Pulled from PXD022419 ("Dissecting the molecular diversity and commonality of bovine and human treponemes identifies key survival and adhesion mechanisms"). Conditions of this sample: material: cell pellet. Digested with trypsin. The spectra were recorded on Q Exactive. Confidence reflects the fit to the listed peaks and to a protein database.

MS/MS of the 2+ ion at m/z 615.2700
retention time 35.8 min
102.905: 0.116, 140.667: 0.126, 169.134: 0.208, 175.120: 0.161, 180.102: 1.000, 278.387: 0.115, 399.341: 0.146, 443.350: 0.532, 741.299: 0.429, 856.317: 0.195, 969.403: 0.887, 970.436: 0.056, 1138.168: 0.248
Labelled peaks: {"y(1)": 175.120, "y(5)": 741.299, "y(6)": 856.317, "y(7)": 969.403}
Candidate: IM(+15.99)LDC(+57.02)ENYR (confidence 99%)
Mods: oxidation on M2 and carbamidomethylation on C5; Chemical formula: C50H80N14O18S2; Theoretical neutral mass: 1228.5216 Da; Explained intensity: 40%; Protein: RNA-binding protein KhpB (khpB, A0AA87TFL8); Position in protein: 150-158; Residues whose order the peaks leave open: I1-M2, C5-Y8